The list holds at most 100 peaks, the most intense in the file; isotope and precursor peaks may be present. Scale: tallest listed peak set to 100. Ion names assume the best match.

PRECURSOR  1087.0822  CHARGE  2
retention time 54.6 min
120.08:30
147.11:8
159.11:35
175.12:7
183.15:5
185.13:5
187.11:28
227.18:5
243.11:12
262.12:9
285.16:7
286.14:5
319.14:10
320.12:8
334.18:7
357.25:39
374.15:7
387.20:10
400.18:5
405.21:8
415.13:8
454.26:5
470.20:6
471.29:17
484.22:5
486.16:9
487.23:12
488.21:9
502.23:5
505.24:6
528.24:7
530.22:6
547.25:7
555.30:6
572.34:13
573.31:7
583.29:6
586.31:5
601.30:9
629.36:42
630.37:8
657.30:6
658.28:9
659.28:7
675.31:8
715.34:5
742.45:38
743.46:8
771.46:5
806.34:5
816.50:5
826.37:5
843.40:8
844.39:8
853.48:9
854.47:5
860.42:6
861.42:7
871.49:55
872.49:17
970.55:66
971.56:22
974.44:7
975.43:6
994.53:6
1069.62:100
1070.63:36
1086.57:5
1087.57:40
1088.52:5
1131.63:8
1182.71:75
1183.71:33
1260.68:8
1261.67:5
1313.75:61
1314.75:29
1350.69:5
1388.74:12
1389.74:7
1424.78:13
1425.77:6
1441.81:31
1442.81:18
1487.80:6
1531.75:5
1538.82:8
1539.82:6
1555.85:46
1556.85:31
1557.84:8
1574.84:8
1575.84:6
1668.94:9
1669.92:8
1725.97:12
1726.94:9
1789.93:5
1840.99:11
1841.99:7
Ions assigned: 1069.62 y10; 1182.71 y11; 970.55 y9; 1313.75 y12; 871.49 y8; 1555.85 y14; 629.36 y6; 357.25 y3; 742.45 y7; 1070.63 y10 isotope; 159.11 a2; 1183.71 y11 isotope; 1556.85 y14 isotope; 1441.81 y13; 120.08 imm. F; 1314.75 y12 isotope; 187.11 b2; 971.56 y9 isotope; 1442.81 y13 isotope; 872.49 y8 isotope; 471.29 y4; 1424.78 y13-NH3; 572.34 y5; 487.23 b5-H2O; 243.11 int. NQ; 1725.97 y16; 319.14 int. FNG; 853.48 y8-H2O; 488.21 b5-NH3; 1668.94 y15; 601.30 b6-NH3; 262.12 int. FN; 743.46 y7 isotope; 147.11 y1; 843.40 b8-NH3; 630.37 y6 isotope; 1538.82 y14-NH3; 285.16 int. NGL; 374.15 int. NQM; 974.44 b9-NH3; 334.18 b3; 1425.77 y13-NH3 isotope; 505.24 b5; 860.42 b8; 1539.82 y14-NH3 isotope; 715.34 b7-NH3; 854.47 y8-NH3
Sequences that fit:
1. SVFNGLNQMIVVELGTNPLK: 99%
Molecular formula: C97H161N25O29S
Theoretical neutral mass: 2172.1613 Da
Mass error: -5.3 ppm
Matched intensity: 73%
Bond coverage: 17 of 19
Source protein: Decorin (DCN, P21793)
Residues the ladder does not order: S1-V2, P18-L19

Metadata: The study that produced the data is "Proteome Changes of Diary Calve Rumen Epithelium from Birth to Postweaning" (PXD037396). The material is from Bos taurus. Sample details: strain: Holstein; material: rumen epithelium. Digestion protease: trypsin. Instrument = Q Exactive HF; fragmentation = HCD.